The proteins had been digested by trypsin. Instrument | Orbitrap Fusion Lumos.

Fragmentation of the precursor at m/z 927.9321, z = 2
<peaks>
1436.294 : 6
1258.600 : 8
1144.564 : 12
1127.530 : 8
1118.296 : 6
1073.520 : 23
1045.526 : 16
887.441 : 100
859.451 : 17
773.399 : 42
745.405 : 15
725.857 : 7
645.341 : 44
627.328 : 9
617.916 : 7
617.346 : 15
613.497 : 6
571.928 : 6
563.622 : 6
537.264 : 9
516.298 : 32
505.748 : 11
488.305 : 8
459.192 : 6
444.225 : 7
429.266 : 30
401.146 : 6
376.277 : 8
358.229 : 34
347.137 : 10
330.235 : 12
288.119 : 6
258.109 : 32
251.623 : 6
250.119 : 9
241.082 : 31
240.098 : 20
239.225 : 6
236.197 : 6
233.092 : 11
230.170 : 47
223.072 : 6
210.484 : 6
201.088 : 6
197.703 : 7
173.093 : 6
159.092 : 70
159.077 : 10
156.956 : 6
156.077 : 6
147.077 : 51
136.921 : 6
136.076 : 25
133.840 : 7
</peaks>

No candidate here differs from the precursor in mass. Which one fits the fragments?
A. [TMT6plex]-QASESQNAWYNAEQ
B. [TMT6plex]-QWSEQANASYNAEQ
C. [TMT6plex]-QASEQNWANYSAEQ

[TMT6plex]-QASEQNWANYSAEQ, candidate C.

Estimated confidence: high, 99%
Assigned peaks: 136.076 (Y immonium), 147.077 (y1), 159.077 (int(AS)), 159.092 (W immonium), 173.093 (int(AE-CO)), 201.088 (int(AE)), 230.170 (cleaved tag), 258.109 (y2-H2O), 288.119 (int(ASE)), 330.235 (a1), 358.229 (b1), 429.266 (b2), 488.305 (a3), 516.298 (b3), 617.346 (a4), 627.328 (b4-H2O), 645.341 (b4), 745.405 (a5), 773.399 (b5), 859.451 (a6), 887.441 (b6), 1045.526 (a7), 1073.520 (b7), 1127.530 (b8-NH3), 1144.564 (b8), 1258.600 (b9)